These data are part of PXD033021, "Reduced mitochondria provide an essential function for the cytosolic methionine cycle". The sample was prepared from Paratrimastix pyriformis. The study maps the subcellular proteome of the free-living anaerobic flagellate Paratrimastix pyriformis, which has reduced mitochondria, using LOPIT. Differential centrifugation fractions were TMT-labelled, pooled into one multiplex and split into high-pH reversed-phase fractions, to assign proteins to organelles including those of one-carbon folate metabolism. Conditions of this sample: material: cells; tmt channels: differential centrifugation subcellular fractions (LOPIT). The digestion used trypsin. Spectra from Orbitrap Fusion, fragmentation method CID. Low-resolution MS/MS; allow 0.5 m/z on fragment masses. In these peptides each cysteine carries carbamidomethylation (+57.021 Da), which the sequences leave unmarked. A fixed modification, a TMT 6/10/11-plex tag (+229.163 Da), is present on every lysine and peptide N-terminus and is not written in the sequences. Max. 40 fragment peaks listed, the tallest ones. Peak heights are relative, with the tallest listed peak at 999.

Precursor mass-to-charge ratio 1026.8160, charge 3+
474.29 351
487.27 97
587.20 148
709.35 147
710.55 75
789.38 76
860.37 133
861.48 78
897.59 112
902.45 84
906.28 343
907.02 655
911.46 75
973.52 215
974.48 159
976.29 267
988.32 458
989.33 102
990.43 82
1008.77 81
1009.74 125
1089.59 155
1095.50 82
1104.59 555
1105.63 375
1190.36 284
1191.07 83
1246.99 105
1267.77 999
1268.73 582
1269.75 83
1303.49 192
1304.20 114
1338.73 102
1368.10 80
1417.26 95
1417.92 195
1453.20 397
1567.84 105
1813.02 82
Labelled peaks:
y4	474.29
b7^2+	487.27
y5	587.20
b5	789.38
y7	860.37
y7 iso1	861.48
y15-H2O^2+	897.59
b6	902.45
y15^2+	906.28
b7	973.52
b7 iso1	974.48
y16^2+ or y8	988.32
y9	1089.59
b8	1104.59
b8 iso1	1105.63
b18^2+	1190.36
b19^2+	1246.99
b9	1267.77
b9 iso1	1268.73
b20^2+	1303.49
b21^2+	1368.10
b22^2+	1417.26
Sequence: LSEDDLAMYPSEM(+15.99)DFTQCLIEVAR
Est. probability: 90%
Modified residues: oxidation on M13; Calculated monoisotopic mass: 3077.4235 Da; Share of listed intensity explained: 67%; Backbone bonds with an ion: 12 of 23; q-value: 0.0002; Protein match: E3 ubiquitin-protein ligase HERC2 (PAPYR_6903, A0ABQ8UH86); Organism: Paratrimastix pyriformis; Residues the ladder does not order: L1-D5, P10-F15, T16-Q17, A23-R24